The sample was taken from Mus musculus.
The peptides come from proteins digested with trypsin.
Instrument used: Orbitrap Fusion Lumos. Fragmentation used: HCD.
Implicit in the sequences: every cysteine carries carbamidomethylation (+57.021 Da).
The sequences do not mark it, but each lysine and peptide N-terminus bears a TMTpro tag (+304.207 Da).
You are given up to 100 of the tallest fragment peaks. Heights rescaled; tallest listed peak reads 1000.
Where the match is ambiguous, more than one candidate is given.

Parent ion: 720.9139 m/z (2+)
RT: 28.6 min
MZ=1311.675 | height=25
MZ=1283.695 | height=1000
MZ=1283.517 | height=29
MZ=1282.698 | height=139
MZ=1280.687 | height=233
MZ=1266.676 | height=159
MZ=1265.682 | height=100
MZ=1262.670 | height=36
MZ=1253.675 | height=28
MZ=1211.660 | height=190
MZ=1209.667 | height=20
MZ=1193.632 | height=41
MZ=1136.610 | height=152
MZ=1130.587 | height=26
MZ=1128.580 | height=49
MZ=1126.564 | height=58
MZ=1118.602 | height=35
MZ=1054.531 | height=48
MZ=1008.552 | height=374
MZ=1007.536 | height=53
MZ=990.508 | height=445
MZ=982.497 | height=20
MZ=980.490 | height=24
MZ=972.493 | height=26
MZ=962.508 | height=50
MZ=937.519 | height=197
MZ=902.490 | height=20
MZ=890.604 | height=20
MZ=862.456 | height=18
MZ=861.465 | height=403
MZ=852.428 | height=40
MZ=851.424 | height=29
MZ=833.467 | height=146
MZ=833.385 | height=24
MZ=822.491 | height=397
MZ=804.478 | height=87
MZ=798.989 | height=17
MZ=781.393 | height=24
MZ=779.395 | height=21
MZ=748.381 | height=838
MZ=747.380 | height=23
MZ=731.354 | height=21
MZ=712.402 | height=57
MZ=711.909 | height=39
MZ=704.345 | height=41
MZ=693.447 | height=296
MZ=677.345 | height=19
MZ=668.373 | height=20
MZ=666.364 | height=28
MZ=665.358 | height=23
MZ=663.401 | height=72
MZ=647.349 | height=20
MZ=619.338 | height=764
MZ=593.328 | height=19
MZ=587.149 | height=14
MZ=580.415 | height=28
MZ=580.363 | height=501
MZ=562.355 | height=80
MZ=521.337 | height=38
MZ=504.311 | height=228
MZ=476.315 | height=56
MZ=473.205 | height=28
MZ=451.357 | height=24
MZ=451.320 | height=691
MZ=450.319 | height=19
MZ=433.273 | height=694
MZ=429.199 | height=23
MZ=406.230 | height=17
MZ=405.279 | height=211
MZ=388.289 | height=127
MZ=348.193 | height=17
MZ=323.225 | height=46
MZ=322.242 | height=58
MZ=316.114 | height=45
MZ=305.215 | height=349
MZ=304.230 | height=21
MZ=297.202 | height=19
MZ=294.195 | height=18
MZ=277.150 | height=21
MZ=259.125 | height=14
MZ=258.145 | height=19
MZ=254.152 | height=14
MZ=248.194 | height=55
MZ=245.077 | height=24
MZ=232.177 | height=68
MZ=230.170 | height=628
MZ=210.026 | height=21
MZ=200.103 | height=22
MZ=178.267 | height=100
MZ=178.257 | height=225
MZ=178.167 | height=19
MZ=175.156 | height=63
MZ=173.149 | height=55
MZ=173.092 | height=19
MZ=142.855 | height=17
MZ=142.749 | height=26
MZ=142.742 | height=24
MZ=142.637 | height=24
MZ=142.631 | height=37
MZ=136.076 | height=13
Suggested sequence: QADEIEK
Confidence: high
Modifications: only the fixed ones; Elemental formula: C50[13C]14H107N11[15N]4O21; Error: +1.1 ppm; Share of listed intensity explained: 59%; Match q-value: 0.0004; Protein's organism: Mus musculus; Neutral mass: 1439.813 Da; Residues the ladder does not order: none
Assigned peaks: {"DE internal": 245.08, "intact tag": 305.22, "ADE internal": 316.11, "a1": 405.28, "ADEI internal": 429.20, "b1": 433.27, "y1": 451.32, "a2": 476.32, "b2": 504.31, "y2-H2O": 562.36, "y2": 580.36, "b3": 619.34, "y3": 693.45, "precursor-H2O++": 711.91, "precursor-NH3++": 712.40, "b4-NH3": 731.35, "b4": 748.38, "y4-H2O": 804.48, "y4": 822.49, "a5": 833.47, "b5": 861.47, "y5": 937.52, "a6": 962.51, "b6-H2O": 972.49, "b6": 990.51, "y6": 1008.55}